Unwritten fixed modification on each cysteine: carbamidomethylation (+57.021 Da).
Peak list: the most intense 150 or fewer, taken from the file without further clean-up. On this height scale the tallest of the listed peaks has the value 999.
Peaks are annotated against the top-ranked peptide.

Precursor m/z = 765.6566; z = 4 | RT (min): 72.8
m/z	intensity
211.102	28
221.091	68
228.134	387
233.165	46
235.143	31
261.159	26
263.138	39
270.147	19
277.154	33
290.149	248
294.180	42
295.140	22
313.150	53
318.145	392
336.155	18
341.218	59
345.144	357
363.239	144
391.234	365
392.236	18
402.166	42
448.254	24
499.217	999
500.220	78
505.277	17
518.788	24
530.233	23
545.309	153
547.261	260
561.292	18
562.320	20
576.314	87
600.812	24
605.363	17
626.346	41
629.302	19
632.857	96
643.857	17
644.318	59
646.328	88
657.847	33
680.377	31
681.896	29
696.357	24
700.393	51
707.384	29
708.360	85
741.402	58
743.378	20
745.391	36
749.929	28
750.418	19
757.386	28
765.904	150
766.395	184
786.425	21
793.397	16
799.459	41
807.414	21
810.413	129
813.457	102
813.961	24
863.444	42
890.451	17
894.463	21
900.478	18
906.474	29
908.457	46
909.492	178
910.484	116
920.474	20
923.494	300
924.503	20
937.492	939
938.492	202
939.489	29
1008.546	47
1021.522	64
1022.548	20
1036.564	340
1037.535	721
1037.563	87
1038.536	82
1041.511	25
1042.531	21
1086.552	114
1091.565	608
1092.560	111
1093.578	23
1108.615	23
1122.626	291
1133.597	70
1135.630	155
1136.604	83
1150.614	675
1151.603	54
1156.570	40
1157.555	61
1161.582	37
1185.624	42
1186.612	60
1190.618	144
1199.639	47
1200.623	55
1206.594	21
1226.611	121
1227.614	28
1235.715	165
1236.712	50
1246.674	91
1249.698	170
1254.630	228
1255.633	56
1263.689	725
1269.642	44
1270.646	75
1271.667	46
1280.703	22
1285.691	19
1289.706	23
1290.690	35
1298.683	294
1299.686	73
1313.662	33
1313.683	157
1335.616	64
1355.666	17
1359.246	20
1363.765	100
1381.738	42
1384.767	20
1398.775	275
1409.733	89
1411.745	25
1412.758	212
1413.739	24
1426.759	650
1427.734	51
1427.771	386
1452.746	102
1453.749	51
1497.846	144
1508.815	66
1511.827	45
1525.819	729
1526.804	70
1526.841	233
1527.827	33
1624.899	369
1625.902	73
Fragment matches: y2 +YY at 345.144 | y3 +G at 402.166 | y4 +P at 499.217 | b2 +IN at 228.134 | b3 +I at 341.218 | b7 at 786.425 | b8 +H at 923.494 | b9 +N at 1037.535 | b10 +L at 1150.614 | b11 +L at 1263.689 | b12 +Y at 1426.759 | b13 +V at 1525.819 | b14 +V at 1624.899 | b8-NH3 at 906.474 | b10-NH3 at 1133.597 | b11-NH3 at 1246.674 | b12-NH3 at 1409.733 | b13-NH3 at 1508.815 | b18-H2O²⁺ at 1008.546 | a10 at 1122.626 | a11 at 1235.715 | a12 at 1398.775 | a13 at 1497.846 | internal GY at 221.091 | internal YV-CO at 235.143 | internal YV at 263.138 | internal LY at 277.154 | internal PPV at 294.180 | internal PTN-H2O at 295.140 | internal PTN at 313.150 | internal PGY at 318.145 | internal PPPV at 391.234 | internal PPVPG at 448.254 | internal PPPVPG at 545.309 | internal PTNPH at 547.261 | internal PPPV+i at 392.236 | y4+i at 500.220 | b8+i at 924.503 | b9+i at 1038.536 | a11+i at 1236.712 | b12+i at 1427.771 | b14+i at 1625.902
Proposed sequence: INIKDTTHNLLYVVPTNPHPPPVPGYY [0.90]
Molecular formula: C144H215N35O39
Calculated mass: 3058.5916 Da
Precursor error: +1.8 ppm
Matched intensity: 52%
Backbone bonds with an ion: 13 of 26
From protein: Uncharacterized protein (SMACR_03254, A0A8S8ZY06)
Protein positions: 68-94
Measured neutral mass: 3058.597 Da
Order taken from the database: I1-N2, K4-T7, P15-V23

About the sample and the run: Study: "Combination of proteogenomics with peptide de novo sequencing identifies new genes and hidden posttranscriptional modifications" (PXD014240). Origin (species): Sordaria macrospora. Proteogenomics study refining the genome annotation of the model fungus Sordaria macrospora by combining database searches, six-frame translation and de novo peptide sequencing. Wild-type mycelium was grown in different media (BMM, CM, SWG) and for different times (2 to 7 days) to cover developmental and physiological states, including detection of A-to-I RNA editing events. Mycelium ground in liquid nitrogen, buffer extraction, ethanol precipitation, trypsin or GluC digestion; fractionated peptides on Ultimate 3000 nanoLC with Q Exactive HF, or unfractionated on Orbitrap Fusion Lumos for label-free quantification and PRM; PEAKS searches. Sample conditions: strain: R19027 (wild type); genotype: wild type; genome: PRJNA391581; material: mycelium; time: 7 days; medium: BMM liquid medium; method: trypsin digestion, pH 8. The sample was digested using trypsin.